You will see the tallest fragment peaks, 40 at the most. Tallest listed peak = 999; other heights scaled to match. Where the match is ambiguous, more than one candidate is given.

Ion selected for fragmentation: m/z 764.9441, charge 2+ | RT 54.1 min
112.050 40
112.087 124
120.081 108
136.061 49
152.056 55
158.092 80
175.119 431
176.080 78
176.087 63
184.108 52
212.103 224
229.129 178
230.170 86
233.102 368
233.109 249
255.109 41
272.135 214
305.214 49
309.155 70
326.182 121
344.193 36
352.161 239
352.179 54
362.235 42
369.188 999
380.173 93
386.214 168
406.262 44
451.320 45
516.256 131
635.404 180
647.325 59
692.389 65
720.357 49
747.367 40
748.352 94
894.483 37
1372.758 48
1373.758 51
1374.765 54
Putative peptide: [+304.2071]-TSAQTTPSK[+304.2071] (90%)
PTMs: a TMTpro tag on the N-terminus and a TMTpro tag on K9 | Chemical formula: C53[13C]14H115N13[15N]4O22 | Mass error: -1.1 ppm | Share of listed intensity explained: 8% | Backbone bonds with an ion: 4 of 8 | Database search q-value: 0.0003 | From protein: Centrosomal protein 43 (CEP43, O95684) | Location: 165-173 | Organism: Homo sapiens
Ion assignments:
112.050 40 n/a
112.087 124 n/a
120.081 108 n/a
136.061 49 n/a
152.056 55 n/a
158.092 80 n/a
175.119 431 n/a
176.080 78 n/a
176.087 63 n/a
184.108 52 n/a
212.103 224 n/a
229.129 178 n/a
230.170 86 n/a
233.102 368 n/a
233.109 249 n/a
255.109 41 n/a
272.135 214 n/a
305.214 49 tag ion
309.155 70 n/a
326.182 121 n/a
344.193 36 n/a
352.161 239 n/a
352.179 54 n/a
362.235 42 n/a
369.188 999 n/a
380.173 93 n/a
386.214 168 n/a
406.262 44 b1
451.320 45 y1
516.256 131 n/a
635.404 180 y3
647.325 59 n/a
692.389 65 b4
720.357 49 n/a
747.367 40 n/a
748.352 94 n/a
894.483 37 b6
1372.758 48 n/a
1373.758 51 n/a
1374.765 54 n/a

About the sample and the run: The sample was prepared from Homo sapiens. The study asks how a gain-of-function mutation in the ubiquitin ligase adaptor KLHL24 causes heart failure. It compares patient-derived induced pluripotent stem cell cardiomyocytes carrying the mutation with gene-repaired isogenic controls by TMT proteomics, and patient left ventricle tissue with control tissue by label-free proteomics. The digesting enzyme was trypsin. Instrument: Orbitrap Exploris 480 (fragmentation by HCD).